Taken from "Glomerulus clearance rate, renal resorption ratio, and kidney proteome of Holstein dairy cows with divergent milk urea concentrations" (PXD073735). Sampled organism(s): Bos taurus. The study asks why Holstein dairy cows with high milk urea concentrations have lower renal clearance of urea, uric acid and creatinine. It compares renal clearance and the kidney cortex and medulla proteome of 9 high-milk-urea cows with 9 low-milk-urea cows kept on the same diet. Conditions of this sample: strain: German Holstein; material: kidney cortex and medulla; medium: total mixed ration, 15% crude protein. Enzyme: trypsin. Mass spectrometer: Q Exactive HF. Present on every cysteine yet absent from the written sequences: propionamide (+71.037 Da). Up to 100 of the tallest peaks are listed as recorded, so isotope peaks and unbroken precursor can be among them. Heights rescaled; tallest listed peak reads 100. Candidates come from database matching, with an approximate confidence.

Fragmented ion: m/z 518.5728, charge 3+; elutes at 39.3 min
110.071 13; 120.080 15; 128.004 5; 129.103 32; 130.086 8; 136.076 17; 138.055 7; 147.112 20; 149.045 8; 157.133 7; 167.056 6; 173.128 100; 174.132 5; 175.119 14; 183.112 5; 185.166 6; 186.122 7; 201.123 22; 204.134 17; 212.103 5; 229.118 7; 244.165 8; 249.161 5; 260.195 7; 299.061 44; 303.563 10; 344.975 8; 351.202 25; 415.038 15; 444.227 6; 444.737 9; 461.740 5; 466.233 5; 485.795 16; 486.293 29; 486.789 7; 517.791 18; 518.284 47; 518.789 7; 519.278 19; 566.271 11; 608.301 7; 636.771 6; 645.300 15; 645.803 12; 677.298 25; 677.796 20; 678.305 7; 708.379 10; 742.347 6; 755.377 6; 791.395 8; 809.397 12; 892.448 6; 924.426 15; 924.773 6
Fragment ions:
y1 +K	147.112
y2 +G	204.134
y3 +F	351.202
y4 +D	466.233
y6 +AA	608.301
y7 +F	755.377
y12 2+	677.298
b2 +SL	201.123
y1-H2O	129.103
y1-NH3	130.086
y2-H2O	186.122
y12-CH4SO 2+	645.300
b2-H2O	183.112
a2	173.128
a3	244.165
immonium H	110.071
immonium F	120.080
a2 isotope	174.132
y12-CH4SO 2+ isotope	645.803
y12 2+ isotope	677.796
Candidate sequences:
- SLAM[+15.9949]NEHFAADFGK: near certain
Chemical formula: C68H100N18O22S
Monoisotopic mass: 1552.6980 Da
Matched intensity: 46%
Cleavages seen: 7 of 13
Protein's organism: Bos taurus
Order taken from the database: S1-L2, A3-H7